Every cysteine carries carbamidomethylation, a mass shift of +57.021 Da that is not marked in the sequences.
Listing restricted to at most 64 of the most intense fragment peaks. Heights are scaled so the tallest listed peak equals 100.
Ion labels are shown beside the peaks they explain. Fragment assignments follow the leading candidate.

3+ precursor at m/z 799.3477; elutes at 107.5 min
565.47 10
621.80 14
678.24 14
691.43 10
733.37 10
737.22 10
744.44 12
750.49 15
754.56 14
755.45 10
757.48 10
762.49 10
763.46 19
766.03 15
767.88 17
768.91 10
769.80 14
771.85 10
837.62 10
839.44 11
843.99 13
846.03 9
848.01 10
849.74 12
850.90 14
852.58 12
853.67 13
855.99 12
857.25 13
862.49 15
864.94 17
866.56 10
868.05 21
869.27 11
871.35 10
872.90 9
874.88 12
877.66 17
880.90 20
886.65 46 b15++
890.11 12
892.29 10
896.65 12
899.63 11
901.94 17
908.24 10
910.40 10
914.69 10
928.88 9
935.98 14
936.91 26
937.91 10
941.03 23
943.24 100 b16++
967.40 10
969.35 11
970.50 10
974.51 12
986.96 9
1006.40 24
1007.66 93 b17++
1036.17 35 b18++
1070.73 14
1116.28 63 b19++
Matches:
1. DDAHIFCTPDQVRSEIEGCF | 90%
PTMs: only the fixed ones | Formula: C101H150N28O36S2 | Calculated mass: 2395.0209 Da | Error: +0.2 ppm | Matched intensity: 31% | Species: Schizosaccharomyces pombe | Observed mass: 2395.021 Da | Residues the ladder does not order: D1-E15

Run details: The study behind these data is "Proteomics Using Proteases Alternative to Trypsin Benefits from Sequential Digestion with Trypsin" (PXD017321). Sample source (organism): Schizosaccharomyces pombe OY26. Conditions of this sample: strain: oy26; material: whole cell lysate; extract: in-gel digest with AspN. Cleavage enzyme: Asp-N. How were the spectra acquired? On LTQ Orbitrap Elite, using CID. Expect fragment mass errors of up to 0.5 m/z.